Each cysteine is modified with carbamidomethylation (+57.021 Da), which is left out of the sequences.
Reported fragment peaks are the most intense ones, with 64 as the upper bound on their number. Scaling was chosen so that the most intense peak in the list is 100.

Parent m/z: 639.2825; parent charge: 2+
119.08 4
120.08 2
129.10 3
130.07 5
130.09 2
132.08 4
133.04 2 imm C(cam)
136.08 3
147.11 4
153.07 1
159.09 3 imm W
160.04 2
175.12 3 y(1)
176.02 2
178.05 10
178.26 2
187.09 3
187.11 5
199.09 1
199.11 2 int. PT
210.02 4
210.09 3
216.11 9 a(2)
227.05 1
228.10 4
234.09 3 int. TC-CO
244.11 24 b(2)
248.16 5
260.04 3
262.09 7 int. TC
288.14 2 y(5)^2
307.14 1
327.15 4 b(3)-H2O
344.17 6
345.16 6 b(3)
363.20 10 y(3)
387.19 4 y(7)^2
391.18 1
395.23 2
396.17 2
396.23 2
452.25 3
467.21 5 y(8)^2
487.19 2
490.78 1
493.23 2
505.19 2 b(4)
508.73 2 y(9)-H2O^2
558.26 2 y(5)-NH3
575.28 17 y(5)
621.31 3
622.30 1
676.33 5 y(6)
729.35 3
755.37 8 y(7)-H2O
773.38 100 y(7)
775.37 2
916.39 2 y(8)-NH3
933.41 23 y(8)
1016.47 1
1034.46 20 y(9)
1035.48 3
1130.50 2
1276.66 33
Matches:
1. GWTCPTPDSTR (confidence 99%)
Formula: C53H80N16O19S
Mass error: -0.1 ppm
Intensity explained: 65%
Bonds covered: 7 of 10
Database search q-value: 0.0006
Order taken from the database: G1-W2, P7-D8, S9-T10

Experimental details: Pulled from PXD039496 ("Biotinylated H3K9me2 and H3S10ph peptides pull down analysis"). The origin of the sample is Mus musculus. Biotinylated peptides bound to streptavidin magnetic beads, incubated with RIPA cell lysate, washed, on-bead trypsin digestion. Recorded for this sample: strain: EGFP-SSC cell line; material: spermatogonial stem cell lysate; treatment: H3S10ph peptide bait; time: 48 h differentiation co-culture; extract: biotin-streptavidin peptide pull-down, on-bead digest. Cleaved with trypsin. Instrument of acquisition: Orbitrap Fusion Lumos. Charge deconvolution was applied to those fragments whose charge was readable.